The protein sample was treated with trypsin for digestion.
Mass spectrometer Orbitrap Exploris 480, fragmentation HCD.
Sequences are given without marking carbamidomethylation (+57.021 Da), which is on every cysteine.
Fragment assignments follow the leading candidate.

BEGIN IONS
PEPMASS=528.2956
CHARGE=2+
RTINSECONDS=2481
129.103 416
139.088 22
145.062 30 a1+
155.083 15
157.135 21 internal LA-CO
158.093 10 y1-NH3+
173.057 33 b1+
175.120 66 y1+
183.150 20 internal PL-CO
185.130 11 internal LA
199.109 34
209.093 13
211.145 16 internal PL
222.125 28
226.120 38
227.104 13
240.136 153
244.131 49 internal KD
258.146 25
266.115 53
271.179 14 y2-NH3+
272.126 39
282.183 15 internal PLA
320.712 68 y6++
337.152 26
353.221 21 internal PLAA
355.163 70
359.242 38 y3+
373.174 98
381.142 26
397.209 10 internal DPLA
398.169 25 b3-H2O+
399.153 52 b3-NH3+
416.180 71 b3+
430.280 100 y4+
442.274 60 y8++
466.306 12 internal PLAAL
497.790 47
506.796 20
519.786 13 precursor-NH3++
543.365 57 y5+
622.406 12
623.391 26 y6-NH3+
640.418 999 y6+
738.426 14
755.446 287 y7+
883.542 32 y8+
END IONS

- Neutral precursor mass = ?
  M = (m/z − 1.00728) × 2 = 1054.577 Da.

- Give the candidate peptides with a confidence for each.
  (carb)-EKDPLAALR, 0.90

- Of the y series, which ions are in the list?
  y1, y3, y4, y5, y6, y7 and y8.

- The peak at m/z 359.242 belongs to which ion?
  Identity of m/z 359.242: y3+ - the last 3 residues (ALR), charge 1+.